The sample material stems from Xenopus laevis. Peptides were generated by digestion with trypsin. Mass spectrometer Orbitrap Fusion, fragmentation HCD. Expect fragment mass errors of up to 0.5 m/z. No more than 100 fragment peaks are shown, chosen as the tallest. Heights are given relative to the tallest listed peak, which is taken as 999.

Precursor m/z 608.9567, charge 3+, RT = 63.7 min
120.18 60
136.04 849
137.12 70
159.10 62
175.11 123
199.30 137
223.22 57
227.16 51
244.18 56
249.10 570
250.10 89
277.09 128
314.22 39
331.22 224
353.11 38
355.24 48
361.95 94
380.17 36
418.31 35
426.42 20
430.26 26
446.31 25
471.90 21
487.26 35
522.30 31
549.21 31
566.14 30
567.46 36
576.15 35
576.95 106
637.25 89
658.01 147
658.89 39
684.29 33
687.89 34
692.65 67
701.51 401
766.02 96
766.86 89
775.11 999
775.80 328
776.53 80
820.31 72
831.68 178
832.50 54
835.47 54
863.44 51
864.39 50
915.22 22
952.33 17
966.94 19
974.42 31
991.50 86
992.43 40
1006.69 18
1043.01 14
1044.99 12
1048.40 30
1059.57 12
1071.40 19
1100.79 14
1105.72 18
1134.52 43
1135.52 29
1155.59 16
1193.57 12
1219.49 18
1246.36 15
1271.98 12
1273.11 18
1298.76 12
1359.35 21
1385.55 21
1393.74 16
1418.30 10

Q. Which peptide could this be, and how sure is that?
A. YLFSYSNIDFEDRR
Estimated confidence: 99%

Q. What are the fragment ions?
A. 775.11 [y12(2+)] | 136.04 [Imm-Y] | 249.10 [a2] | 701.51 [y11(2+)] | 331.22 [y2] | 831.68 [y13(2+)] | 658.01 [y10(2+)] | 277.09 [b2] | 175.11 [y1] | 766.02 [y12-H2O(2+)] | 361.95 [y5(2+)] | 820.31 [y6-NH3] | 120.18 [Imm-F] | 1134.52 [y9-NH3] | 314.22 [y2-NH3] | 576.15 [y9(2+)] | 1135.52 [y9-NH3 isotope] | 446.31 [y3]